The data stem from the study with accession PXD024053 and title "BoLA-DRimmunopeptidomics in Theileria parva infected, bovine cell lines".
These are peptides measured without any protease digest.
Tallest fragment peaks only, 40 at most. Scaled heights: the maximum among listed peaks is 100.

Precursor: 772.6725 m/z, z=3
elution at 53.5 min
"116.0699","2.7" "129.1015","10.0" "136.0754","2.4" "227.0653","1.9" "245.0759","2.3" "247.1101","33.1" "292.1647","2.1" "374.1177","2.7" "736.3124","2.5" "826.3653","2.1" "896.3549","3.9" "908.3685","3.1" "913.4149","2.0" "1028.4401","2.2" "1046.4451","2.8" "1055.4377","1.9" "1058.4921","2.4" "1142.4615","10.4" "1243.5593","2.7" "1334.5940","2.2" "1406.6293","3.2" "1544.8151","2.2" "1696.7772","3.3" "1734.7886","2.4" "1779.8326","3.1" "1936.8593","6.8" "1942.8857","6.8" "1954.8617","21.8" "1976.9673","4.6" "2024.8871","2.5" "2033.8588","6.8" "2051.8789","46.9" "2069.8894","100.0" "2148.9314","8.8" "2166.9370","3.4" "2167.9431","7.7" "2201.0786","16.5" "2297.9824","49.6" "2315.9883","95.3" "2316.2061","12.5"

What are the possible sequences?
EDEYKAFYKSFSKESDDPM
Estimated confidence: 0.99

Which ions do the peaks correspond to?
{"y_2 +PM": 247.1101, "y_8": 908.3685, "y_9 +F": 1055.4377, "y_10 +S": 1142.4615, "y_14^2": 826.3653, "y_15 +K": 1779.8326, "y_16 +Y": 1942.8857, "b_2 +ED": 245.0759, "b_3 +E": 374.1177, "b_6 +YKA": 736.3124, "b_8 +FY": 1046.4451, "b_16": 1954.8617, "b_17 +D": 2069.8894, "b_18 +P": 2166.9370, "b_2-H2O": 227.0653, "b_8-H2O": 1028.4401, "b_10-H2O": 1243.5593, "b_14-H2O": 1734.7886, "b_16-H2O": 1936.8593, "b_17-H2O": 2051.8789, "b_18-H2O": 2148.9314, "parent": 2315.9883, "int YK": 292.1647, "imm Y": 136.0754, "b_18 iso1": 2167.9431}

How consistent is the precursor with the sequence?
Calc. m/z 772.6719, error +0.7 ppm.

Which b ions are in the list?
b2, b3, b6, b8, b16, b17 and b18.

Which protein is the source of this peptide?
Endoplasmin (HSP90B1, Q95M18), residues 352 to 370.

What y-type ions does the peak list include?
y2, y8, y9, y10, y14, y15 and y16.